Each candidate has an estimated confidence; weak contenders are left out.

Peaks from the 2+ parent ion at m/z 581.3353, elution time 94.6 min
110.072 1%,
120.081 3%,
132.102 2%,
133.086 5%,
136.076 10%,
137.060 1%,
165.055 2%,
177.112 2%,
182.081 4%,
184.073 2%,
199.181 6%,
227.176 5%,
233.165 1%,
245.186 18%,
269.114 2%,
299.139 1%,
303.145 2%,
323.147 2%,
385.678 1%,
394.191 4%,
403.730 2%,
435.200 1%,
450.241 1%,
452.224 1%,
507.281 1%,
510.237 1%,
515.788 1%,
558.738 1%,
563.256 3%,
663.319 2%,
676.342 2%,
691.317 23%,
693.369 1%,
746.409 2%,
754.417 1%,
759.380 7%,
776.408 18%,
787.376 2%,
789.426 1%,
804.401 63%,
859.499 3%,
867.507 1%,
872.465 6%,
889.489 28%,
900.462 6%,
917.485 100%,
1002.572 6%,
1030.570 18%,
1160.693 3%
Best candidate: YRDQQLLLL
Estimated probability: 0.99
Molecular formula: C53H88N14O15
Monoisotopic mass: 1160.6554 Da
Precursor error: +0.6 ppm
Matched intensity: 83%
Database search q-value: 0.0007
Protein: Acyl-CoA:lysophosphatidylglycerol acyltransferase 1 (LPGAT1, Q92604)
Taxon: Homo sapiens
Precursor neutral mass: 1160.656 Da
Matched peaks: b7 917.485 | b6 804.401 | a7 889.489 | b5 691.317 | b8 1030.570 | y2 245.186 | a6 776.408 | imm Y 136.076 | b7-NH3 900.462 | a8 1002.572 | y2-H2O 227.176 | b6-NH3++ 394.191 | b4 563.256 | b6-NH3 787.376 | y1 132.102 | a5 663.319 | b2-NH3 303.145 | b8++ 515.788 | b7-H2O++ 450.241 | b3 435.200

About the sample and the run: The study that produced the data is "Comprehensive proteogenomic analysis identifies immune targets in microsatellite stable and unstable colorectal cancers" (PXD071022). The sample analysed here came from Homo sapiens. Conditions of this sample: material: primary tumor tissue (colon); clinical group: colorectal adenocarcinoma; extract: HLA class I peptides (W6/32 immunoprecipitation). Enzyme: none (no digestion step). Acquisition was done on Orbitrap Ascend.